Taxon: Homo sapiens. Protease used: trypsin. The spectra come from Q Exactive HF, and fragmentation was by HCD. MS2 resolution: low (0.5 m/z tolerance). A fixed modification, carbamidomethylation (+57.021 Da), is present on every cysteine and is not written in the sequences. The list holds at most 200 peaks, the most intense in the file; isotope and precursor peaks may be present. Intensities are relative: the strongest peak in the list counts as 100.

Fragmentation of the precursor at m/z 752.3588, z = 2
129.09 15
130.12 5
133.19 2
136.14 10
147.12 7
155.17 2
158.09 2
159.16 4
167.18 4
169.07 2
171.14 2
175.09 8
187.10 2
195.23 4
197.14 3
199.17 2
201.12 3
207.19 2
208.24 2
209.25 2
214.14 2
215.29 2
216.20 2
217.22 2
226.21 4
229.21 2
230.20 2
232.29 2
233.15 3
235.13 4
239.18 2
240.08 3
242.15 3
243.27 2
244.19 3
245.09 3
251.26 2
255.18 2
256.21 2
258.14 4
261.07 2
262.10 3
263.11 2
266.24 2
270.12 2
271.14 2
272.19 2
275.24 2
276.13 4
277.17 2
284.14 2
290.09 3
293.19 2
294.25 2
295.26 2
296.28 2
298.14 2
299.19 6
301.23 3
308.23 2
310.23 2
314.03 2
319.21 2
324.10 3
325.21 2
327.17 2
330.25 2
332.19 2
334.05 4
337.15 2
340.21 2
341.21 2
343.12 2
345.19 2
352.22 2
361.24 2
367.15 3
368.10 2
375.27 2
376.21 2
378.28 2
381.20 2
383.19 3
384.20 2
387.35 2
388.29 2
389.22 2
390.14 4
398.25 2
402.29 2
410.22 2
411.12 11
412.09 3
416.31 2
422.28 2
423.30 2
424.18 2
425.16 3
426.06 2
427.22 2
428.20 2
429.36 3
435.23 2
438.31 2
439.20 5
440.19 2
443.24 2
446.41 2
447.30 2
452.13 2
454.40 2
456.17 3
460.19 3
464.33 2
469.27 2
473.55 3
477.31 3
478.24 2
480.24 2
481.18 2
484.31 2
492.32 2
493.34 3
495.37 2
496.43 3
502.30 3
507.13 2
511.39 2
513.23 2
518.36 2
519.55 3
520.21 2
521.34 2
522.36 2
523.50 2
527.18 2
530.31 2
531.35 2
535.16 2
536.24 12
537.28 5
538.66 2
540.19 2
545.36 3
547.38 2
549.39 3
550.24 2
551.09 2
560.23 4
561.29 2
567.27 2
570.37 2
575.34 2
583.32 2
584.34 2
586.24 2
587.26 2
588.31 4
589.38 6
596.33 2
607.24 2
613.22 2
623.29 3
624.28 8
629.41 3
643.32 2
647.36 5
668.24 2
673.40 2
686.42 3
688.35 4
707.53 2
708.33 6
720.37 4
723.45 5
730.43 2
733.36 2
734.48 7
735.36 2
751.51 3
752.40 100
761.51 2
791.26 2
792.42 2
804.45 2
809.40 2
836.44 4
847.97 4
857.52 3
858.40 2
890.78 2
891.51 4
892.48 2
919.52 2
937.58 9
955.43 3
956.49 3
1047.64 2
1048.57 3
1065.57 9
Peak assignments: 411.12: a4; 937.58: y8; 1065.57: y9; 175.09: y1; 624.28: y5; 723.45: y6; 439.20: b4; 836.44: y7; 390.14: y3; 477.31: y4; 262.10: y2; 567.27: b5; 668.24: b6; 284.14: b3-18; 440.19: b4 13C
Assignment: DEGHQTLVFSQSR, probability 99%
Modifications: none
Formula: C63H98N20O23
Theoretical neutral mass: 1502.7114 Da
Cleavages seen: 9 of 12
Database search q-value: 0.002
Protein's organism: Homo sapiens
Order taken from the database: D1-H4